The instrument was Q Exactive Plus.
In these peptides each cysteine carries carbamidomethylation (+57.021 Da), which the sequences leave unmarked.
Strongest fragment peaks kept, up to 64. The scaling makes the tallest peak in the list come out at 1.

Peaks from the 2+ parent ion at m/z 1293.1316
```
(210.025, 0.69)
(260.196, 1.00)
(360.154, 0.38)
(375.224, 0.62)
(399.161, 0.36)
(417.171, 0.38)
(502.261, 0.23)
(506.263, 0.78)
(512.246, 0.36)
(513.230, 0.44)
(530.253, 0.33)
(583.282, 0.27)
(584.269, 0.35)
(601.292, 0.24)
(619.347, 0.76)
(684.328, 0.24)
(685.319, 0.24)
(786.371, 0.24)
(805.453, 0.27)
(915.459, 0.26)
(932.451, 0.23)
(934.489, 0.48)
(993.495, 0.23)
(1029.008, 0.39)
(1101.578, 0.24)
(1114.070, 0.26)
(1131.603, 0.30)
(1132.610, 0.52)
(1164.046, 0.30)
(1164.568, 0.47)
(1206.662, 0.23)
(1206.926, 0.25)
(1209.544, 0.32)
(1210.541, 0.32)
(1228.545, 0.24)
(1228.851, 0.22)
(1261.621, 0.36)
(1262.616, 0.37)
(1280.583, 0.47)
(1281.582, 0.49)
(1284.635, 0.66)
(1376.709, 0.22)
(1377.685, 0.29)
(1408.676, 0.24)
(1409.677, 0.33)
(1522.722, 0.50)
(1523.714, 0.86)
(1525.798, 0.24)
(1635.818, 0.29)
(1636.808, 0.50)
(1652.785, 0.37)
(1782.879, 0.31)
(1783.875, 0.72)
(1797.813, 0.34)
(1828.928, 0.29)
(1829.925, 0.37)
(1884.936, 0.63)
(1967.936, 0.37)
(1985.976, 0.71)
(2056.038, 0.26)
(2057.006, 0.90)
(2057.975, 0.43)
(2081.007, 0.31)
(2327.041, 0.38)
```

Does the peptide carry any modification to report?
Nope.

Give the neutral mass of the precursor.
2584.249 Da, from (m/z − 1.00728) × 2.

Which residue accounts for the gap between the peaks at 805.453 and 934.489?
The gap comes to 129.036. The residue that fits is glutamate (E), residue mass 129.043.

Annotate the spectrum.
  260.196 y2+
  360.154 b4+
  375.224 y3+
  399.161 b5-H2O+
  417.171 b5+
  502.261 a6+
  506.263 y4+
  512.246 b6-H2O+
  513.230 b6-NH3+
  530.253 b6+
  583.282 b7-H2O+
  584.269 b7-NH3+
  601.292 b7+
  619.347 y5+
  684.328 b8-H2O+
  685.319 b8-NH3+
  805.453 y7+
  932.451 b10-H2O+
  934.489 y8+
  1209.544 y10+
  1210.541 y10+ isotope
  1280.583 y11+
  1281.582 y11+ isotope
  1376.709 b14+
  1408.676 y12+
  1409.677 y12+ isotope
  1522.722 y13+
  1523.714 y13+ isotope
  1635.818 y14+
  1636.808 y14+ isotope
  1782.879 y15+
  1967.936 y17-NH3+

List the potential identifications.
SGNTGIATTFINKACDESVLMDLK [99%]